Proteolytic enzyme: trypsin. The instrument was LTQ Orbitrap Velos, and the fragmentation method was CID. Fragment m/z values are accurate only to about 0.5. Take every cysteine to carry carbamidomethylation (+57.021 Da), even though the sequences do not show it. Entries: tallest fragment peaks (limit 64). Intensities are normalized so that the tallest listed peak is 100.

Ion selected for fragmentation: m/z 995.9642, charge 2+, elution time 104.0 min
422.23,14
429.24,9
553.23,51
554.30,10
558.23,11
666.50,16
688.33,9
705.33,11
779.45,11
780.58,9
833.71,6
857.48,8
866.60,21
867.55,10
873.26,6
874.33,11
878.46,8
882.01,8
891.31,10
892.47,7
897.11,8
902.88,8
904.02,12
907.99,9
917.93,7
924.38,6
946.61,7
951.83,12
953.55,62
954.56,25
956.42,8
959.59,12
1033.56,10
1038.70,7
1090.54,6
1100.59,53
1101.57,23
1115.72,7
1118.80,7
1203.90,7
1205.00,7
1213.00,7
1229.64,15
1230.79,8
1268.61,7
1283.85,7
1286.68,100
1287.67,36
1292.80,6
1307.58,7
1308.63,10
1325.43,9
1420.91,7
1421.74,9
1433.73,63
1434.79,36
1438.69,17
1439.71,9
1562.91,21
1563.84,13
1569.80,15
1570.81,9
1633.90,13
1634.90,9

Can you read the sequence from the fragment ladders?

At charge 2+, a precursor m/z of 995.9642 gives a neutral mass of 1989.914 Da.

y series, reading in from the C-terminus, initial value water plus a proton (19.018):
y ion 422.23: +403.21 = residues not identified by this step
y ion 553.23: +131.00 = M
y ion 666.50: +113.27 = L/I
y ion 779.45: +112.95 = L/I
y ion 866.60: +87.15 = S
y ion 953.55: +86.95 = S
y ion 1100.59: +147.04 = F
y ion 1229.64: +129.05 = E
y ion 1286.68: +57.04 = G
y ion 1433.73: +147.05 = F
y ion 1562.91: +129.18 = E
y ion 1633.90: +70.99 = A
From the last y ion to the intact peptide (MH+): 357.02 = residues not identified by this step

b ladder from the N-terminus, baseline proton = 1.007:
b ion 429.24: +428.23 = residues not identified by this step
b ion 558.23: +128.99 = E
b ion 705.33: +147.10 = F
b ion 891.31: +185.98 = a gap, perhaps W, or A + D, or E + G, or S + V
b ion 1438.69: +547.38 = residues not identified by this step
b ion 1569.80: +131.11 = M
How far from the last b ion to MH+ minus water? 403.11 = residues not identified by this step

Partial sequence: [gap 357.02]AEFGEFSSLLM[gap 403.21]. Read L as L or I.

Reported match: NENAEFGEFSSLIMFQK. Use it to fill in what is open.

The gap of 357.02 is NEN, calculated 357.128.
The gap of 403.21 is FQK, calculated 403.222.
Peptide mass: 1989.914 Da (calculated).

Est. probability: 99%
Interpreted peaks: 422.23 is y3; 553.23 is y4; 666.50 is y5; 779.45 is y6; 866.60 is y7; 953.55 is y8; 1100.59 is y9; 1229.64 is y10; 1286.68 is y11; 1433.73 is y12; 1562.91 is y13; 1633.90 is y14; 429.24 is b4; 558.23 is b5; 705.33 is b6; 891.31 is b8; 1438.69 is b13; 1569.80 is b14; 1268.61 is y11-H2O; 688.33 is b6-NH3; 873.26 is b8-H2O; 874.33 is b8-NH3; 1307.58 is b12-H2O; 1308.63 is b12-NH3; 1421.74 is b13-NH3; 554.30 is y4 isotope; 867.55 is y7 isotope; 892.47 is b8 isotope; 954.56 is y8 isotope; 1101.57 is y9 isotope; 1230.79 is y10 isotope; 1287.67 is y11 isotope; 1434.79 is y12 isotope; 1439.71 is b13 isotope; 1563.84 is y13 isotope; 1570.81 is b14 isotope; 1634.90 is y14 isotope